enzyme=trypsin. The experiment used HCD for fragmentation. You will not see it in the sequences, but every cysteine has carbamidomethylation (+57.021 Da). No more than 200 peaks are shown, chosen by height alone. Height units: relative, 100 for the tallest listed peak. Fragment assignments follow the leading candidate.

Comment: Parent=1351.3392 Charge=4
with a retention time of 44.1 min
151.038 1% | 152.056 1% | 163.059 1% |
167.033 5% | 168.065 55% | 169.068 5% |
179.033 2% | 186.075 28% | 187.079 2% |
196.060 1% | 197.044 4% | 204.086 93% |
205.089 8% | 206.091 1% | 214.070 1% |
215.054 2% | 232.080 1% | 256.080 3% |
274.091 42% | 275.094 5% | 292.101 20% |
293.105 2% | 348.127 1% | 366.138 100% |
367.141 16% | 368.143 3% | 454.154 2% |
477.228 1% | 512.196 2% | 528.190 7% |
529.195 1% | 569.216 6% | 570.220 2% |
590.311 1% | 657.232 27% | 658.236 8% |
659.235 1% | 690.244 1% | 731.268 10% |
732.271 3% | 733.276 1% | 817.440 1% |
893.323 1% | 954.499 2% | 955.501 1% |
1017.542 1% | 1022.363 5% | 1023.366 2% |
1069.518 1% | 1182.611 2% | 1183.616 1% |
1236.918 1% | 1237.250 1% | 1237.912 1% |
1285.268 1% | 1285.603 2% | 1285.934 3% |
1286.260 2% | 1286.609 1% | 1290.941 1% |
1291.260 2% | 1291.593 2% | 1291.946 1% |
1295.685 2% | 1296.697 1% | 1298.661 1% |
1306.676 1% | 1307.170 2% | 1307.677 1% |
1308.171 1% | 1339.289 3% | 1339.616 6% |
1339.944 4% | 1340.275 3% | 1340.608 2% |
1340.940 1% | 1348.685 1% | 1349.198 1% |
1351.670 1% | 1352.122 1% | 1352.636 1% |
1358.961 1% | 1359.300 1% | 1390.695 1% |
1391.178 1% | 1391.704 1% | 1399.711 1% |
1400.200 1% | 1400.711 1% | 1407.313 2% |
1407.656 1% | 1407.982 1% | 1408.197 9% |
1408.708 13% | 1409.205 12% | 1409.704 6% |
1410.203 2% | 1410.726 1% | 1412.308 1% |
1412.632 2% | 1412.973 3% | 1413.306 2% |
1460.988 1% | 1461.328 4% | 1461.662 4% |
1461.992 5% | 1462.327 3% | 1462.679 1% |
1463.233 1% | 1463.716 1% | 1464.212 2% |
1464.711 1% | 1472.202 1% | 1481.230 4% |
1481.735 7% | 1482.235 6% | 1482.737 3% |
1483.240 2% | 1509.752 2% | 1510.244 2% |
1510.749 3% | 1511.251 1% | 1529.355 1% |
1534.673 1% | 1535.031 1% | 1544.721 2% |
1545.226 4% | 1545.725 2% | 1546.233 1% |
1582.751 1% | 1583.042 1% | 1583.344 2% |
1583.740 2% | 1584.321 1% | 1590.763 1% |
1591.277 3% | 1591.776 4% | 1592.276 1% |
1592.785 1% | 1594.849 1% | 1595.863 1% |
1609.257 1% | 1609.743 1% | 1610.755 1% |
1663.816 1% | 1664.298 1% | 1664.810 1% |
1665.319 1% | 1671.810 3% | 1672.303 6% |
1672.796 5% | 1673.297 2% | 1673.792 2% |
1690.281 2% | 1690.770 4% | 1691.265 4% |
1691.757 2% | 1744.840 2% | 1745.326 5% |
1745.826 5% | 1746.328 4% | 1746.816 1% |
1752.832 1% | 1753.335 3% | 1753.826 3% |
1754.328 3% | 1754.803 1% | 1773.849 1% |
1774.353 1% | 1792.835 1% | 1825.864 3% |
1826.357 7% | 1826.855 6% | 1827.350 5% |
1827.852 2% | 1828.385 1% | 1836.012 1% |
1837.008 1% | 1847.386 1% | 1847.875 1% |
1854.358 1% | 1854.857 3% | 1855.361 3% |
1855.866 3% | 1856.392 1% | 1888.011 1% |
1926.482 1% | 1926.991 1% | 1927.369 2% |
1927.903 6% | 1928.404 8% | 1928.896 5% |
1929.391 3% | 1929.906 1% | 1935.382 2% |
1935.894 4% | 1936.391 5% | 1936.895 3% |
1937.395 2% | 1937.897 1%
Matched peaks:
954.499  y8
1069.518  y9 +D
1182.611  y10 +L
1295.685  y11 +I
1594.849  y13 +WL
1836.012  y15 +LQ
168.065  HexNAc-2H2O
186.075  HexNAc-H2O
204.086  HexNAc
274.091  NeuAc-H2O
292.101  NeuAc
366.138  HexHexNAc
512.196  HexHexNAcFuc
528.190  Hex2HexNAc
657.232  HexHexNAcNeuAc
1306.676  Y0 2+
1408.197  Y1 2+
1481.230  Y1+Fuc 2+
1509.752  Y2 2+
1582.751  Y2+Fuc 2+
1590.763  Y3 2+
1671.810  Y4 2+
1752.832  Y5 2+
169.068  HexNAc-2H2O M+1
187.079  HexNAc-H2O M+1
205.089  HexNAc M+1
206.091  HexNAc M+2
275.094  NeuAc-H2O M+1
293.105  NeuAc M+1
367.141  HexHexNAc M+1
368.143  HexHexNAc M+2
529.195  Hex2HexNAc M+1
658.236  HexHexNAcNeuAc M+1
659.235  HexHexNAcNeuAc M+2
955.501  y8 M+1
1183.616  y10 M+1
1296.697  y11 M+1
1307.170  Y0 2+ M+1
1307.677  Y0 2+ M+2
1308.171  Y0 2+ M+3
1408.708  Y1 2+ M+1
1409.205  Y1 2+ M+2
1409.704  Y1 2+ M+3
1481.735  Y1+Fuc 2+ M+1
1482.235  Y1+Fuc 2+ M+2
1482.737  Y1+Fuc 2+ M+3
1510.244  Y2 2+ M+1
1510.749  Y2 2+ M+2
1511.251  Y2 2+ M+3
1591.277  Y3 2+ M+1
1591.776  Y3 2+ M+2
1592.276  Y3 2+ M+3
1595.863  y13 M+1
1672.303  Y4 2+ M+1
1672.796  Y4 2+ M+2
1673.297  Y4 2+ M+3
1753.335  Y5 2+ M+1
1753.826  Y5 2+ M+2
1754.328  Y5 2+ M+3
1837.008  y15 M+1
Peptide: AFEN(+2790.00)VTDLQWLILDHNLLENSK
Probability correct: 0.90
Competing matches: nothing close
Theoretical neutral mass: 5401.3275 Da
Intensity explained: 65%
Bond coverage: 6 of 21
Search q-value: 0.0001